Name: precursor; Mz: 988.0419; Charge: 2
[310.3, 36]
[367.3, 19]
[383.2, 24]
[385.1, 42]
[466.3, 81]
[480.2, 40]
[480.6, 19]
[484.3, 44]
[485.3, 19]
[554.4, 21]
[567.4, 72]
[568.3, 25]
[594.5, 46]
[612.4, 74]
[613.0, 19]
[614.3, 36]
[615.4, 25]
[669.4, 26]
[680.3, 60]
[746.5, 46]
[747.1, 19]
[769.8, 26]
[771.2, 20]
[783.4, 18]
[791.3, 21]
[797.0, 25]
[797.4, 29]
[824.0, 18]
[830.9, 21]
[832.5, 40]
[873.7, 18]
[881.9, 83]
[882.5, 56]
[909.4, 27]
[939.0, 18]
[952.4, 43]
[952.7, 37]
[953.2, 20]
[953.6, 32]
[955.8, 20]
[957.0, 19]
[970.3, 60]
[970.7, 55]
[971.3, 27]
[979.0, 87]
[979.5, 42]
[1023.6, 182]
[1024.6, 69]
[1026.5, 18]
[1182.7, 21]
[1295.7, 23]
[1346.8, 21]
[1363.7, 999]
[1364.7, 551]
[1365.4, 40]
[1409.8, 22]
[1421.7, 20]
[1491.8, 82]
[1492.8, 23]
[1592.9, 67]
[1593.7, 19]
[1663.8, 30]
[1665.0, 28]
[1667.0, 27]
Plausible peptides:
  IVVATKPQDNTQLSGLYK	0.99
Monoisotopic mass: 1974.0786 Da | Mass error: -4.7 ppm | Explained intensity: 76% | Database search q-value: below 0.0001 | Protein: Aminopeptidase N (AB1Y20_007280, A0AB34IX24) | Species: Prymnesium parvum | Measured neutral mass: 1974.069 Da
Peak annotations: y2 310.3, b4 383.2, b5-H2O 466.3, y4 480.2, b5 484.3, b5 iso1 485.3, y5 567.4, y5 iso1 568.3, b6-H2O 594.5, b6 612.4, y6 680.3, y13++ 746.5, y7-NH3 791.3, y14++ 797.0, y15++ 832.5, y16++ 881.9, y8 909.4, b9 952.7, parent-H2O++ 979.0, y9 1023.6, y9 iso1 1024.6, b12 1295.7, y12-NH3 1346.8, y12 1363.7, y12 iso1 1364.7, y13 1491.8, y13 iso1 1492.8, y14 1592.9, y15 1663.8, y15 iso1 1665.0

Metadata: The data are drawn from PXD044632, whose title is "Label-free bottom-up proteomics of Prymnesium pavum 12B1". The sample was taken from Prymnesium parvum. Conditions of this sample: strain: 12B1; material: lyophilized cell pellet; extract: tryptic peptides (urea/SDS lysate). Protease for the digest: trypsin. How were the spectra acquired? On Orbitrap Fusion, using CID. Fragment masses are of low resolution, good to about 0.5 m/z.